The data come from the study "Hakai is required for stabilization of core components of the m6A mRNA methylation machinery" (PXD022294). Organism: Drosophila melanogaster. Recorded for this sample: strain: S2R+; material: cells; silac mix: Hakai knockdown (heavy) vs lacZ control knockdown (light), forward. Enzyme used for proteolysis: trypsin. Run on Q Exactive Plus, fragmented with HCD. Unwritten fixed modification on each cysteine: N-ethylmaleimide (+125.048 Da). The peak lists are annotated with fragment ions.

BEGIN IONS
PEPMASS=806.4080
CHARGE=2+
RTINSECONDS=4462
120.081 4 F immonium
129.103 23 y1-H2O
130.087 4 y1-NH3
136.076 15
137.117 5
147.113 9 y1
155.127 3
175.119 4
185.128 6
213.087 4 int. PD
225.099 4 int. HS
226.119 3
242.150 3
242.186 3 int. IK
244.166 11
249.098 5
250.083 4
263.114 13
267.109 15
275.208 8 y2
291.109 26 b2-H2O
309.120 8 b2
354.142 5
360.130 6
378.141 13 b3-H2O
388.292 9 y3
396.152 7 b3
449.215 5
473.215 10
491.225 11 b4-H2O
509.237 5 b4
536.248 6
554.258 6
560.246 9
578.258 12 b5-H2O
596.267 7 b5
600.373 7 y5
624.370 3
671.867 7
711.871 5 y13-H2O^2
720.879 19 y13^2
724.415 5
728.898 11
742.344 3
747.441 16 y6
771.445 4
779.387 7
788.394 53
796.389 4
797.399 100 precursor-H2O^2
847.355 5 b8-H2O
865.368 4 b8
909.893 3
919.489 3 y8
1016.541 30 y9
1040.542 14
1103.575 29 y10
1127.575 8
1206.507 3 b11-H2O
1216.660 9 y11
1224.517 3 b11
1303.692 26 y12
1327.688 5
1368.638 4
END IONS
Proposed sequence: (+42.01)-EHSISPGDFPDIKK - 75%; or anything else - 25%
Neutral mass: 1610.801 Da